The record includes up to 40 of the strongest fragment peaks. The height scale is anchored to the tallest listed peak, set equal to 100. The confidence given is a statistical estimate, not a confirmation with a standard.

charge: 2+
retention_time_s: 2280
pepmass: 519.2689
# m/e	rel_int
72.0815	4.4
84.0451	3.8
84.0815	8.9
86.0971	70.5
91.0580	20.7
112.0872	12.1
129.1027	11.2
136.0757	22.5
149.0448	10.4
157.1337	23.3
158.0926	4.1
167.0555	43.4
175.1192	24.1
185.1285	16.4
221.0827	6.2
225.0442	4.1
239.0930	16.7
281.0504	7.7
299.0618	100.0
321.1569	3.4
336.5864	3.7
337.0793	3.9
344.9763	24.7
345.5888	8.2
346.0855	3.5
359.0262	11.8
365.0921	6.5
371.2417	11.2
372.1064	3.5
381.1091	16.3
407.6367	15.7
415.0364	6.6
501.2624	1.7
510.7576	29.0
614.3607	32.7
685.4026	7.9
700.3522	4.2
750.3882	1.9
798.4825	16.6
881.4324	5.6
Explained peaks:
175.1192	y1 +R
750.3882	y6
881.4324	y7 +M
501.2624	b4
700.3522	b6 +QA
158.0926	y1-NH3
321.1569	y2-NH3
510.7576	parent-NH3(2+)
72.0815	imm V
84.0451	imm Q-NH3
112.0872	imm R-NH3
136.0757	imm Y
Plausible peptides:
#1 RMNVQAYR [0.99]
Monoisotopic mass: 1036.5236 Da; Bond coverage: 5 of 7; Precursor neutral mass: 1036.523 Da

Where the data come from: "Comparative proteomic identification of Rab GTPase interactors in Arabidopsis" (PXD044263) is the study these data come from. The sample was sourced from Arabidopsis thaliana. Recorded for this sample: strain: Col-0; material: roots; treatment: naphthyl acetic acid; dose: 5 µM; time: 3 days after treatment (17 days growth); medium: 0.3x Murashige and Skoog, 1% sucrose, liquid; extract: anti-GFP co-immunoprecipitation of crosslinked microsomes. Protein digestion was performed with trypsin. What were the spectra measured on? Q Exactive.